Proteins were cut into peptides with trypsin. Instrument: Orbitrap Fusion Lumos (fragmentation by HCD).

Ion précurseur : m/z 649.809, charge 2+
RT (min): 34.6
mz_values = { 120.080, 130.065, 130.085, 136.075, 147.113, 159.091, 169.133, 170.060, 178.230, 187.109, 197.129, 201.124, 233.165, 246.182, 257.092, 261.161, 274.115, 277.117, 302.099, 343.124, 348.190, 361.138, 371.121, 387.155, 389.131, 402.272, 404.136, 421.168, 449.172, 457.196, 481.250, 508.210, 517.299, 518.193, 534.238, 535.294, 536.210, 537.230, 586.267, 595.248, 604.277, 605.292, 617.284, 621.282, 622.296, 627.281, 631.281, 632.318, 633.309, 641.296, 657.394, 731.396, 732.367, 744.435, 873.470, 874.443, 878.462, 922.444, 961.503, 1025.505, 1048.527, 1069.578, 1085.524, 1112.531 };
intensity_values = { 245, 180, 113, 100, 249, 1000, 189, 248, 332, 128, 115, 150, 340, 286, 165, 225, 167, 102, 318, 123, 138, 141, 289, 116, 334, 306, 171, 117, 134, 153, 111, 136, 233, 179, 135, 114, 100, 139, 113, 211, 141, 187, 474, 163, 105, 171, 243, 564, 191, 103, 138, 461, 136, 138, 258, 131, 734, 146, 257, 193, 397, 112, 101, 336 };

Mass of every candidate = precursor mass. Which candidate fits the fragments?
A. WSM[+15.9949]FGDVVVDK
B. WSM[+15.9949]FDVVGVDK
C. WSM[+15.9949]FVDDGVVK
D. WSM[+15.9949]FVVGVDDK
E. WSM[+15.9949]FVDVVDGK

WSM[+15.9949]FVDDGVVK (C).

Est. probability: 90%
Next best: WSMYVDDGVVK 10%
Explained peaks (top candidate): {"147.113": "y1", "246.182": "y2", "402.272": "y4", "517.299": "y5", "632.318": "y6", "731.396": "y7", "878.462": "y8", "1025.505": "y9", "1112.531": "y10", "274.115": "b2", "130.085": "y1-NH3", "961.503": "y9-CH4SO", "1048.527": "y10-CH4SO", "641.296": "prec-NH3 2+", "120.080": "imm(F)", "159.091": "imm(W)"}